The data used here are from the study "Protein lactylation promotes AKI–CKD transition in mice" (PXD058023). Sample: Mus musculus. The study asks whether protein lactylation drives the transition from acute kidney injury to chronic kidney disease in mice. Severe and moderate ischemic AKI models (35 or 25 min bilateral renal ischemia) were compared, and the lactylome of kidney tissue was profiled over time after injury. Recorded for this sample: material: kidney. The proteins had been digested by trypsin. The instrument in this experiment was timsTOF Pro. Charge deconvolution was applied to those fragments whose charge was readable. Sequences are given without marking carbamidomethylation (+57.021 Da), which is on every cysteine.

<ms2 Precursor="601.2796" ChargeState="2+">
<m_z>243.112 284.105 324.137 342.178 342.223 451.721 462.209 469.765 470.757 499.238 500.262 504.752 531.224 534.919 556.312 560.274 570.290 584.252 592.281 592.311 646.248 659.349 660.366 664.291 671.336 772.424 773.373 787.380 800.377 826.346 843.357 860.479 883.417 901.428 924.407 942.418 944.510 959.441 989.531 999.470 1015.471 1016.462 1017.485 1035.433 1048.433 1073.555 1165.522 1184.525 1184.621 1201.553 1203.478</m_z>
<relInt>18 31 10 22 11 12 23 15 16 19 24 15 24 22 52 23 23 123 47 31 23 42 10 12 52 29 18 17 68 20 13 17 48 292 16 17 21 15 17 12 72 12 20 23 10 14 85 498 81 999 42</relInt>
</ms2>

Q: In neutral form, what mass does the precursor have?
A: Applying (m/z − 1.00728) × 2 yields 1200.545 Da.

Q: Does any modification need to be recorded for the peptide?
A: Yes, it has hydroxyisobutyrylation on K6.

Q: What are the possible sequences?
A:
1) WNTEDK(hib)VSH, probable

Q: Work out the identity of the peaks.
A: 243.112: y(2), 342.178: y(3), 556.312: y(4), 671.336: y(5), 800.377: y(6), 901.428: y(7), 1015.471: y(8), 531.224: b(4), 646.248: b(5), 959.441: b(7), 883.417: y(7)-H2O, 499.238: y(8)-H2O²⁺, 284.105: b(2)-NH3, 843.357: b(6)-NH3, 942.418: b(7)-NH3, 592.281: precursor-H2O²⁺, 1201.553: precursor

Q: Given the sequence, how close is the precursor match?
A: Error +2.9 ppm vs. calculated m/z 601.2778.

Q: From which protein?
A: Phosphoglycerate kinase 1 (Pgk1, P09411), residues 383 to 391.

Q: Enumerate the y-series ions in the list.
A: y2, y3, y4, y5, y6, y7 and y8.